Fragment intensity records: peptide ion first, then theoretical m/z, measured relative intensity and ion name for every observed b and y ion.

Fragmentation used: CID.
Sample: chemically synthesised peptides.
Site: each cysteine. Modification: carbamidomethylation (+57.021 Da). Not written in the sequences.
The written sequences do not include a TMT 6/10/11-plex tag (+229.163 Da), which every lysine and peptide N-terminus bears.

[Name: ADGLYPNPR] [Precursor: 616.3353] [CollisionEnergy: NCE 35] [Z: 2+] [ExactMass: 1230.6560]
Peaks
272.17|11 [y2]
301.21|10 [b1]
416.23|82 [b2]
466.24|8 [y8++]
473.26|6 [b3]
483.27|18 [y4]
586.34|29 [b4]
646.33|13 [y5]
749.40|61 [b5]
759.41|4 [y6]
816.44|100 [y7]
846.46|2 [b6]
931.46|18 [y8]
960.50|36 [b7]
1057.55|4 [b8]

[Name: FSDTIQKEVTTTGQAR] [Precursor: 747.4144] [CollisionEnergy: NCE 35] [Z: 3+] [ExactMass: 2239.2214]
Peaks
377.24|8 [b1]
431.24|4 [y4]
464.27|5 [b2]
481.75|1 [y9++]
532.28|6 [y5]
579.30|59 [b3]
633.33|8 [y6]
639.88|22 [b7++]
660.38|13 [y10++]
680.35|11 [b4]
704.40|57 [b8++]
724.41|9 [y11++]
734.38|15 [y7]
753.93|16 [b9++]
780.95|5 [y12++]
793.43|8 [b5]
804.46|17 [b10++]
831.47|100 [y13++]
833.45|24 [y8]
854.98|4 [b11++]
888.99|4 [y14++]
905.50|6 [b12++]
921.49|7 [b6]
932.50|27 [y15++]
934.01|13 [b13++]
962.49|13 [y9]
998.04|22 [b14++]
1033.56|23 [b15++]
1319.75|2 [y10]
1506.86|3 [b9]

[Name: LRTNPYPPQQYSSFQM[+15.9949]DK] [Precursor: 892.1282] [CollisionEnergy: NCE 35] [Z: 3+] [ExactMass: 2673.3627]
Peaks
376.28|44 [y1]
487.78|22 [b6++]
536.31|22 [b7++]
638.34|11 [y3]
648.87|22 [b9++]
712.90|44 [b10++]
766.40|11 [y4]
794.43|44 [b11++]
837.94|56 [b12++]
850.91|89 [y12++]
881.46|22 [b13++]
954.99|22 [b14++]
974.56|100 [b6]
1000.50|11 [y6]
1019.02|22 [b15++]
1087.53|22 [y7]
1150.05|56 [b17++]
1250.59|11 [y8]